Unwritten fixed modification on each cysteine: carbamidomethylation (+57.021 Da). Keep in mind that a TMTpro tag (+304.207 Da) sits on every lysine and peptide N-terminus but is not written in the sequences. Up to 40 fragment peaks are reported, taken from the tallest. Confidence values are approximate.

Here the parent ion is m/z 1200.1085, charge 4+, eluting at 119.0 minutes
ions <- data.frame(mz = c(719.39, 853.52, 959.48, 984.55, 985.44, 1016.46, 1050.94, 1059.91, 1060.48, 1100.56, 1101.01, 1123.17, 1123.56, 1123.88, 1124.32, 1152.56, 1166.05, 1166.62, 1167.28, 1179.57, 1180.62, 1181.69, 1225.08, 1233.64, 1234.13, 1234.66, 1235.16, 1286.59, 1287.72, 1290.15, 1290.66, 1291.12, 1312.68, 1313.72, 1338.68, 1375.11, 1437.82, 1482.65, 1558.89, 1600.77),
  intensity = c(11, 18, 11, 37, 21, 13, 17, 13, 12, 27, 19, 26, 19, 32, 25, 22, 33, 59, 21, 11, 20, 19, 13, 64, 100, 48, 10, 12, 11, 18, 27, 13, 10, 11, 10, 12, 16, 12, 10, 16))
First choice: SQSFVGEIGDLYMWNSVLPPEEILSAYQGTPVPANILDWR at M+1
Estimated confidence: tentative, 50%
Not ruled out: SQSFVGEIGDLYMWN[Deamidated]SVLPPEEILSAYQGTPVPANILDWR, speculative, 5%
Marked peaks (top candidate):
| m/z | ion |
|---|---|
| 1234.13 | y22++ |
| 984.55 | y8+ |
| 1166.05 | b18++ |
| 1290.66 | y23++ |
| 1152.56 | b8+ |
| 985.44 | y8+ 13C |
| 1180.62 | y10+ |
| 1181.69 | y10+ 13C |
| 853.52 | b5+ |
| 1600.77 | b12+ |
| 1437.82 | b11+ |
| 1338.68 | y12+ |

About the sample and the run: The sample under study is from Macaca mulatta. Sample details: run type: fraction series; material: seminal fluid; mixed conditions: pre-THC, moderate THC, heavy THC and post-discontinuation samples plus pooled reference. Cleaved with trypsin. Instrument | Orbitrap Fusion. Low-resolution MS/MS; allow 0.5 m/z on fragment masses.